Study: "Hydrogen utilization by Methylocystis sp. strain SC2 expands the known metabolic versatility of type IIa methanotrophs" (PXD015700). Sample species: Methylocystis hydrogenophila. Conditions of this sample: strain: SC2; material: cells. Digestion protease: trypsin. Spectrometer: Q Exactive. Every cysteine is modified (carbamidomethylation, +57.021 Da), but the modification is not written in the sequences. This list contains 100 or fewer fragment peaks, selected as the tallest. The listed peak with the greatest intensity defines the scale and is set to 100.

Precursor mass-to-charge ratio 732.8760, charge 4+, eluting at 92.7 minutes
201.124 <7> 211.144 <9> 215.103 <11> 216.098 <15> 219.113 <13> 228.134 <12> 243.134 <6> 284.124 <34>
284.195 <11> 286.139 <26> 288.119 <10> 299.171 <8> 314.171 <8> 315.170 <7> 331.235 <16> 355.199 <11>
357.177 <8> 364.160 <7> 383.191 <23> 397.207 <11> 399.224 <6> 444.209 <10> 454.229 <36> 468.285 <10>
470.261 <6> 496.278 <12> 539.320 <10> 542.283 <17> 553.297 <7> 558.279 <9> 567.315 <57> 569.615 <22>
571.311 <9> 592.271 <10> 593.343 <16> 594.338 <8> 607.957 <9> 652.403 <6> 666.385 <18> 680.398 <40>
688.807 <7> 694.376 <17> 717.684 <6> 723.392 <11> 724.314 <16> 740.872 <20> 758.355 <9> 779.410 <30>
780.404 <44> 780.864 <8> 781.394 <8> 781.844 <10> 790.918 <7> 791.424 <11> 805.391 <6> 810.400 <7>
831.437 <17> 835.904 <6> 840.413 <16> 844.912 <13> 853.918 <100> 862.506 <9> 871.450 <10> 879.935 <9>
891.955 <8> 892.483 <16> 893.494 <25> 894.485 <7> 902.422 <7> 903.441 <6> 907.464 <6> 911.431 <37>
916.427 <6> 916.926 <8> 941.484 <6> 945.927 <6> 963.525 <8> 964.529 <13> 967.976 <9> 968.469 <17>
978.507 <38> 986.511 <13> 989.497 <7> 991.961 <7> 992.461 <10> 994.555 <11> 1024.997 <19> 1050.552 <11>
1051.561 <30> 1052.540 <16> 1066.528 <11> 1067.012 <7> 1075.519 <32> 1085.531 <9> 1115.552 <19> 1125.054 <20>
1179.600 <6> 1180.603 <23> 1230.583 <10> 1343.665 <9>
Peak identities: 331.235 (y3 +AIK), 694.376 (y6 +TFD), 831.437 (y7 +H), 978.507 (y8 +F), 1115.552 (y9 +H), 558.279 (y9^2+), 1230.583 (y10 +D), 1343.665 (y11 +L), 740.872 (y12^2+ +H), 805.391 (y13^2+ +E), 853.918 (y14^2+ +P), 569.615 (y14^3+), 911.431 (y15^2+ +D), 607.957 (y15^3+), 967.976 (y16^2+ +I), 1024.997 (y17^2+ +N), 1075.519 (y18^2+ +T), 1125.054 (y19^2+ +V), 211.144 (b2 +LP), 397.207 (b4 +AD), 496.278 (b5 +V), 567.315 (b6 +A), 680.398 (b7 +I), 994.555 (b10 +VTN), 907.464 (b17^2+), 844.912 (y14-H2O^2+), 902.422 (y15-H2O^2+), 1067.012 (y18-NH3^2+), 862.506 (b9-H2O), 468.285 (a5), 539.320 (a6), 652.403 (a7), 201.124 (internal VT), 215.103 (internal DV), 216.098 (internal TN), 228.134 (internal NI), 284.124 (internal PAD), 284.195 (internal VAI), 286.139 (internal ADV), 357.177 (internal ADVA), 364.160 (internal PEH), 383.191 (internal PADV), 399.224 (internal DVAI), 444.209 (internal TNID), 454.229 (internal PADVA), 592.271 (internal PEHLD), 968.469 (y16^2+ isotope)
First choice: LPADVAIVTNIDPEHLDHFHTFDAIK
Confidence in the match: 99%
Mods: none
Calculated mass: 2927.4818 Da
Precursor mass error: -2.3 ppm
Cleavages seen: 19 of 25
Residues whose order the peaks leave open: L1-P2, A3-D4, T21-D23, A24-K26